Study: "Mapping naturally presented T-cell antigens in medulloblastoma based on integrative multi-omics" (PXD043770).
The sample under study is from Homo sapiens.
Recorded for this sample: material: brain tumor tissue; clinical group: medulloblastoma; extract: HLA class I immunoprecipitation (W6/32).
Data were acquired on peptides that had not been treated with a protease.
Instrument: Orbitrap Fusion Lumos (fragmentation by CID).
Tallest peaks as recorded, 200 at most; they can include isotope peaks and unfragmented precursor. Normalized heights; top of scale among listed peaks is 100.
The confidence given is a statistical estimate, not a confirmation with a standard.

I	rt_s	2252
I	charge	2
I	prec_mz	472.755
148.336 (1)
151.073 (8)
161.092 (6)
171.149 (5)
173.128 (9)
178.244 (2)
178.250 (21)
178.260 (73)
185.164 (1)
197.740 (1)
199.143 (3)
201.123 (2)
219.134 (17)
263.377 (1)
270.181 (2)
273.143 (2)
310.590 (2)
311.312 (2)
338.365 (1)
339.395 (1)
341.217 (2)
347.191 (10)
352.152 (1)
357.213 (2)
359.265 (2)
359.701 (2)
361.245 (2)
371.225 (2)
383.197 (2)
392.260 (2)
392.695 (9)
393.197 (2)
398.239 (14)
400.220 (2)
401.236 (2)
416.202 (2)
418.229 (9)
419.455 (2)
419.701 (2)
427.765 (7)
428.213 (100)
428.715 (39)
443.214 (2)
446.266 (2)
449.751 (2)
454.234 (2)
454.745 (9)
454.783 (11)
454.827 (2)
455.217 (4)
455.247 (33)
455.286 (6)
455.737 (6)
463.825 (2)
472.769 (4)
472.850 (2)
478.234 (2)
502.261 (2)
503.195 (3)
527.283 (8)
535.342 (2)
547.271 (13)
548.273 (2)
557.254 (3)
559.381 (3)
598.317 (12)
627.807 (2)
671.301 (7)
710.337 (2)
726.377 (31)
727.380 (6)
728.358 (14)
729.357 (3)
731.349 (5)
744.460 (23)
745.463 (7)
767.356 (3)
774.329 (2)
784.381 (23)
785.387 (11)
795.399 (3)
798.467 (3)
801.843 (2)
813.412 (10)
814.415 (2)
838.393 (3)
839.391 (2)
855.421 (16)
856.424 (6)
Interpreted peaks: int VAQE 428.213; b7 726.377; y2 219.134; b4 398.239; y7-18 728.358; y5 547.271; b6 598.317; y3 347.191; b8 813.412; y4 418.229; b5 527.283; b7 isotope 727.380; a2 171.149; y7-18 isotope 729.357; b2 199.143; b8-18 795.399; b3 270.181; y2-18 201.123; y4-18 400.220; b8 isotope 814.415; y5 isotope 548.273
Candidate sequences:
* VVAQEAQSL (very strong)
Calculated mass: 943.4975 Da | Share of listed intensity explained: 38% | Cleavages seen: 7 of 8 | Protein match: Dehydrogenase/reductase SDR family member 1 (DHRS1, Q96LJ7) | Stretches of unproven order: none
Another precursor seems to contribute: LEAENNLAA (2+, m/z 472.74): y2 161.092; b4 443.214; y5 502.261; b5 557.254; b6 671.301; b7 784.381; b8 855.421